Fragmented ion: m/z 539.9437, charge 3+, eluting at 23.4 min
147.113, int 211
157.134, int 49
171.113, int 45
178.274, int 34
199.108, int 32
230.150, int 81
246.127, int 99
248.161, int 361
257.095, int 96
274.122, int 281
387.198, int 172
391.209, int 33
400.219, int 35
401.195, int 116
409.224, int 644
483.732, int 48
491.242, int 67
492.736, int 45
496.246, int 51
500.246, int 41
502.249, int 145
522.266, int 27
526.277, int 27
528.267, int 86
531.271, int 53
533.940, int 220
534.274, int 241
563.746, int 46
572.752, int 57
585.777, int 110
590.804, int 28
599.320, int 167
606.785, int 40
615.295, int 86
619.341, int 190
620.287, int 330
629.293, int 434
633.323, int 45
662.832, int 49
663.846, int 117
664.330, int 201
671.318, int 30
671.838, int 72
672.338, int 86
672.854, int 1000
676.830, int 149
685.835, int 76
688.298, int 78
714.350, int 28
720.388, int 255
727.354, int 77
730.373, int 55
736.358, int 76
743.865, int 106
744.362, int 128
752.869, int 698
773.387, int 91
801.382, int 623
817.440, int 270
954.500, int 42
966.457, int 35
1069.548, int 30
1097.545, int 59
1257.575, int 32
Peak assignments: 147.113 y1 +K; 248.161 y2 +T; 619.341 y6; 720.388 y7 +T; 817.440 y8 +P; 409.224 y8(2+); 954.500 y9 +H; 599.320 y11(2+) +SR; 672.854 y12(2+) +F; 752.869 y13(2+) +C[Carbamidomethyl]; 502.249 y13(3+); 274.122 b2 +LC[Carbamidomethyl]; 664.330 b5 +FSR; 801.382 b6 +H; 401.195 b6(2+); 500.246 b8(2+) +PT; 585.777 b10(2+) +GN; 1257.575 b11 +S; 629.293 b11(2+); 685.835 b12(2+) +I; 736.358 b13(2+) +T; 230.150 y2-H2O; 400.219 y8-H2O(2+); 590.804 y11-NH3(2+); 663.846 y12-H2O(2+); 743.865 y13-H2O(2+); 744.362 y13-NH3(2+); 491.242 b8-H2O(2+); 620.287 b11-H2O(2+); 676.830 b12-H2O(2+); 727.354 b13-H2O(2+); 246.127 a2; 773.387 a6; 533.940 precursor-H2O(3+); 534.274 precursor-NH3(3+); 171.113 internal PT-CO; 199.108 internal PT; 391.209 internal FSR; 528.267 internal FSRH
Best candidate: LC[Carbamidomethyl]FSRHPTGNSITK
ID confidence: high
Could also be: none close
Formula: C69H112N22O21S
Calculated monoisotopic mass: 1616.8093 Da
Mass error: -0.0 ppm
Intensity explained: 85%
Backbone bonds with an ion: 11 of 13
Source protein: DENN domain-containing protein 4C (DENND4C, Q5VZ89)
Residues: 727-740
Species: Homo sapiens
Precursor neutral mass: 1616.809 Da
Residues whose order the peaks leave open: S4-R5, G9-N10

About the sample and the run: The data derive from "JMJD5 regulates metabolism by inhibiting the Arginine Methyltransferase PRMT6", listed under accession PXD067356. Species in the dataset: Homo sapiens and Mus musculus. Experimental condition: genotype: JMJD5 catalytically dead mutant. Peptides were produced with trypsin as the protease. Run on Orbitrap Fusion Lumos, fragmented with HCD.